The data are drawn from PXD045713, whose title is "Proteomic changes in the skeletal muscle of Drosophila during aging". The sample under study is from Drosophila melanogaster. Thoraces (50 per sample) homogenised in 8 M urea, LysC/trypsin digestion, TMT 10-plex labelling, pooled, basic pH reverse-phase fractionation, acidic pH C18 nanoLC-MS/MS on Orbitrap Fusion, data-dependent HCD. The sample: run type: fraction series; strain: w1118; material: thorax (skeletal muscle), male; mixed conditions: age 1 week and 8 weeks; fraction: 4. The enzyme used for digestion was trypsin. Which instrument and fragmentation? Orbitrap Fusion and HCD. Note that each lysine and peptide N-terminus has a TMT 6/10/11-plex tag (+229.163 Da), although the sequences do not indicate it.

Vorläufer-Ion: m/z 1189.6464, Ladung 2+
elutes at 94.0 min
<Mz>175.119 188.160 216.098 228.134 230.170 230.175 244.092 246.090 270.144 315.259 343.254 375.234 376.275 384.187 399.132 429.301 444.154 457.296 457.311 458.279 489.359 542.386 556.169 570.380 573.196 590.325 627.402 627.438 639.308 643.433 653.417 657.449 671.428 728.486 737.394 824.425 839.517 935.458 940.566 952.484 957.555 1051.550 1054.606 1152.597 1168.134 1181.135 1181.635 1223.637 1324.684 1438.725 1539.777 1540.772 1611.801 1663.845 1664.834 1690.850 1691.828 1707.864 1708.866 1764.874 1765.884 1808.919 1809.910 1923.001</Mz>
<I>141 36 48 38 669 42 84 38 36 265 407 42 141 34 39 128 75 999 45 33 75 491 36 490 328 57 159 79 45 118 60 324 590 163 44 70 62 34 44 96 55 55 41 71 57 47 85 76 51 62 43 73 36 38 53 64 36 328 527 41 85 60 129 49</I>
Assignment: LNITPATNTATVQSFSQSLR, very strong, 99%
Chemical formula: C100[13C]4H173N28[15N]O34 | Monoisotopic mass: 2377.2804 Da | Bond coverage: 16 of 19 | Protein match: Lamin Dm0 (Lam, P08928) | Location: 410-429 | Measured neutral mass: 2377.278 Da
Fragment ions:
  175.119 y1
  216.098 internal TN
  228.134 internal NI
  230.170 tag ion
  270.144 internal TPA
  315.259 a1
  343.254 b1
  375.234 y3
  384.187 internal PATN
  429.301 a2
  457.296 b2
  542.386 a3
  570.380 b3
  590.325 y5
  643.433 a4
  653.417 b4-H2O
  671.428 b4
  737.394 y6
  824.425 y7
  839.517 b6
  935.458 y8-NH3
  940.566 b7
  952.484 y8
  1051.550 y9
  1054.606 b8
  1152.597 y10
  1181.135 precursor-NH3++
  1181.635 precursor-NH3++ isotope
  1223.637 y11
  1324.684 y12
  1438.725 y13
  1539.777 y14
  1540.772 y14 isotope
  1690.850 y16-NH3
  1707.864 y16
  1708.866 y16 isotope
  1808.919 y17
  1809.910 y17 isotope